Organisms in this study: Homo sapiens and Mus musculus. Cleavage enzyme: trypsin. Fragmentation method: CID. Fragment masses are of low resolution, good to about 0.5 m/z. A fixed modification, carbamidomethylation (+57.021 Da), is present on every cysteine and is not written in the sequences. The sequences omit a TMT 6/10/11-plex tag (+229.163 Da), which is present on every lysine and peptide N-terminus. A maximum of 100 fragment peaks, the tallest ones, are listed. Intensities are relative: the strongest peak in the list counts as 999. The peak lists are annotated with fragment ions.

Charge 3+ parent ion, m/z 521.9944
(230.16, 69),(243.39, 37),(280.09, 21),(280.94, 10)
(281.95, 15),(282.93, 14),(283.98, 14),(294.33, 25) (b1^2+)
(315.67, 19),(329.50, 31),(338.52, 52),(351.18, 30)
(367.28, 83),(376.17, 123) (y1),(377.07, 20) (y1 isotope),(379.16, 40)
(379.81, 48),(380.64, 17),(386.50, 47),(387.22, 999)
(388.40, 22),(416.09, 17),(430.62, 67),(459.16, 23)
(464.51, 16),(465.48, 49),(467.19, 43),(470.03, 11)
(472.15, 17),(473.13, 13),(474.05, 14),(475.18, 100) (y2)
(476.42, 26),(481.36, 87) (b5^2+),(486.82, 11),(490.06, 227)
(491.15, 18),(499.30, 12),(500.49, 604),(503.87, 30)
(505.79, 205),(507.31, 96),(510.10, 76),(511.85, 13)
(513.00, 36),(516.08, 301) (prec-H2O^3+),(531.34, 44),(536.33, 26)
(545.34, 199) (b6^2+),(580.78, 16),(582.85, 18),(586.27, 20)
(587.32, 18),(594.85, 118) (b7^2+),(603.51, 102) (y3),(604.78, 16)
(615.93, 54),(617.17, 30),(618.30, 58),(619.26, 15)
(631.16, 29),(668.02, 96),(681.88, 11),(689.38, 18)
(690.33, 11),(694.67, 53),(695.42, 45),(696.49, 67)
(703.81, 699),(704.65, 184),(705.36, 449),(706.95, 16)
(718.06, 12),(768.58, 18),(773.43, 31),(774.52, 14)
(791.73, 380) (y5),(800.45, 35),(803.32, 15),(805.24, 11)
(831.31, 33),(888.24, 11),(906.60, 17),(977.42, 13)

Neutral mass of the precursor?
1562.961 Da [(m/z − 1.00728) × 3].

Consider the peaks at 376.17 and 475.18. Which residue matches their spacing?
Between the peaks lies a gap of 99.01, matching valine (V), for which the residue mass is 99.07.

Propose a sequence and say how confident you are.
KADSTQVK [0.99]

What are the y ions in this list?
y1, y2, y3 and y5.